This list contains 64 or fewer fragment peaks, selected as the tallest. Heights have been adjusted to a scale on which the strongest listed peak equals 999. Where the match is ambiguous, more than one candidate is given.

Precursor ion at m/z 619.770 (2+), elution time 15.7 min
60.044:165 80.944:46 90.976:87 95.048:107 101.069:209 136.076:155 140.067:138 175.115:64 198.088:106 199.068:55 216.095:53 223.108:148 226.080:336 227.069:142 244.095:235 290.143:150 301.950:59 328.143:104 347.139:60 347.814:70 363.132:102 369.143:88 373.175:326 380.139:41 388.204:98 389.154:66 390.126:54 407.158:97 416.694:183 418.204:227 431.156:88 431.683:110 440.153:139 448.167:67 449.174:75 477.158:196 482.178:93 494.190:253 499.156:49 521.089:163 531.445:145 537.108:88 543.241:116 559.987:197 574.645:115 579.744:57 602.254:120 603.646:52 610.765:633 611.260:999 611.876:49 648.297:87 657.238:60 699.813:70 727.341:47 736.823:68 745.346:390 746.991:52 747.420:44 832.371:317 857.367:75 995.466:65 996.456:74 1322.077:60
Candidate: QDYSPTEQDR (near certain)
Formula: C50H75N15O22; Theoretical neutral mass: 1237.5211 Da; Intensity explained: 58%; Cleavages seen: 6 of 9; Species: Haloferax mediterranei
Fragment assignments: 290.143 -> y(2)+; 418.204 -> y(3)+; 648.297 -> y(5)+; 745.346 -> y(6)+; 373.175 -> y(6)++; 832.371 -> y(7)+; 416.694 -> y(7)++; 244.095 -> b(2)+; 407.158 -> b(3)+; 494.190 -> b(4)+; 727.341 -> y(6)-H2O+; 226.080 -> b(2)-H2O+; 227.069 -> b(2)-NH3+; 390.126 -> b(3)-NH3+; 477.158 -> b(4)-NH3+; 101.069 -> a(1)+; 216.095 -> a(2)+; 610.765 -> p-H2O++; 611.260 -> p-NH3++; 60.044 -> S immonium; 136.076 -> Y immonium

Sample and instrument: Sample source (organism): Haloferax mediterranei ATCC 33500. Sample conditions: strain: R-4 (ATCC 33500); material: membrane fraction (detergent micelles); genotype: wild type; treatment: anaerobic with 50 mM nitrate (denitrifying); time: 6 days anaerobic incubation; medium: 20% salt water with 0.5% yeast extract; extract: Triton X-100 solubilised membrane proteins; method: reversed-phase peptide LC, positive ESI QTOF, Auto MS/MS. Cleavage enzyme: trypsin. Fragmentation technique: CID.